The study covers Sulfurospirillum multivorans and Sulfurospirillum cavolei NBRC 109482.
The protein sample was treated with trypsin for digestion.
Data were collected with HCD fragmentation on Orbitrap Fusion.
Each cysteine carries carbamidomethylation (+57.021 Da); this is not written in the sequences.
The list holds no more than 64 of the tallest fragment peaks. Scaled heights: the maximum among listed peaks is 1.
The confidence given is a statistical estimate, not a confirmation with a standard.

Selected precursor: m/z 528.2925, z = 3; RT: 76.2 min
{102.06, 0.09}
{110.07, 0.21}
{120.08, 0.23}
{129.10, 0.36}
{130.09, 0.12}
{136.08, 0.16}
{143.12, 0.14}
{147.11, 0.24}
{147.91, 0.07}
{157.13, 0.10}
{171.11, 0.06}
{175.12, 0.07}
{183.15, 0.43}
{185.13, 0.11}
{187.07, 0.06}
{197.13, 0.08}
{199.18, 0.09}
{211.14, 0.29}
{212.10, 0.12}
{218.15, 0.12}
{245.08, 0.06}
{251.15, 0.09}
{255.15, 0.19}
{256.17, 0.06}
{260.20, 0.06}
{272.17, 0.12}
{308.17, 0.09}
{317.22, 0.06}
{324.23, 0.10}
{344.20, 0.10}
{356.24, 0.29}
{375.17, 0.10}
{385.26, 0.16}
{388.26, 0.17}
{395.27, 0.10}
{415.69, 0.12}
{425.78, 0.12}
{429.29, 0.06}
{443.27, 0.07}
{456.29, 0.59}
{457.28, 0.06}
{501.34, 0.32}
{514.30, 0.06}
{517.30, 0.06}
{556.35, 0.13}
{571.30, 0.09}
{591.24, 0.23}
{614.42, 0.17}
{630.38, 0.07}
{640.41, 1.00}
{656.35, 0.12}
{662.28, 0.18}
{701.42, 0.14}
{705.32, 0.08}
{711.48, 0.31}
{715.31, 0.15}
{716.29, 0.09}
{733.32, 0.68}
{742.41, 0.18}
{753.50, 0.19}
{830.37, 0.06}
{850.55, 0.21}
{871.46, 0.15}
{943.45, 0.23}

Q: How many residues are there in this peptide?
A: 15 residues long.

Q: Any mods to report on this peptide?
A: Negative.

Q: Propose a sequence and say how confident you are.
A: PNYTDAAPILAALPR, confident, 99%

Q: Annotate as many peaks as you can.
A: 640.41 (y6) | 733.32 (b7) | 456.29 (y4) | 183.15 (internal PI-CO) | 211.14 (internal PI) | 591.24 (b5) | 943.45 (b9) | 850.55 (y8) | 255.15 (y2-NH3) | 753.50 (y7) | 662.28 (b6) | 385.26 (y3) | 136.08 (imm(Y)) | 715.31 (b7-H2O) | 212.10 (b2) | 272.17 (y2) | 425.78 (y8 2+) | 185.13 (internal LA) | 157.13 (internal LA-CO) | 395.27 (internal APIL) | 375.17 (b3) | 324.23 (internal PIL) | 716.29 (b7-NH3) | 705.32 (a7) | 175.12 (y1) | 187.07 (internal DA) | 256.17 (internal LAA) | 830.37 (b8)